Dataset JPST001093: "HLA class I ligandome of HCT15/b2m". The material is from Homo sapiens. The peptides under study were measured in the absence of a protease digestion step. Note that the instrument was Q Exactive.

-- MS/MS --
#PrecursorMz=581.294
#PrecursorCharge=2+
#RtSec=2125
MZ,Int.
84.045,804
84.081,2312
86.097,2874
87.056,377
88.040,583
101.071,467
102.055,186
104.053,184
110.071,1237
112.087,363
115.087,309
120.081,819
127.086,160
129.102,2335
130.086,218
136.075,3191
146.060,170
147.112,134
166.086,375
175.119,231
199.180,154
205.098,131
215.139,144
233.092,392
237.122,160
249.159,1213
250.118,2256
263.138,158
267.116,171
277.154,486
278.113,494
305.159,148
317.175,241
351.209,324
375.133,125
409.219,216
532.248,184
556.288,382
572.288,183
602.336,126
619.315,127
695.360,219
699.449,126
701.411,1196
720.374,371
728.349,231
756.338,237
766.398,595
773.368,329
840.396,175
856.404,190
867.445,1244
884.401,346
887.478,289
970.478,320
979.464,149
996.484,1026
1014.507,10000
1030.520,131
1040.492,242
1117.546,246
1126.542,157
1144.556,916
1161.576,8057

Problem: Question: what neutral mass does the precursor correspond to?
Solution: (m/z − 1.00728) × 2 = 1160.573 Da.

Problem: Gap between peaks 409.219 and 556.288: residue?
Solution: Observed 147.069, residue mass 147.068, matched to phenylalanine (F).

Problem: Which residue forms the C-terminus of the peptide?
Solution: Phenylalanine, symbol F.

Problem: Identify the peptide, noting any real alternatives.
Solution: NYTARFSRF
Probability correct: 99%
Alternatives: nothing close

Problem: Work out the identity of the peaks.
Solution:
mz,ion
166.086,y1
409.219,y3
556.288,y4
278.113,b2
840.396,b7
305.159,y2-NH3
695.360,y5-NH3
766.398,y6-NH3
867.445,y7-NH3
1030.520,y8-NH3
979.464,b8-NH3
87.056,a1
250.118,a2
572.288,precursor-H2O 2+
1161.576,precursor
112.087,Imm-R-NH3
120.081,Imm-F
136.075,Imm-Y

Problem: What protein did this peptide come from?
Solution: DNA-directed RNA polymerase II subunit RPB4 (POLR2D, O15514), residues 66 to 74.

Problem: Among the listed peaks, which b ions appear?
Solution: b2 and b7.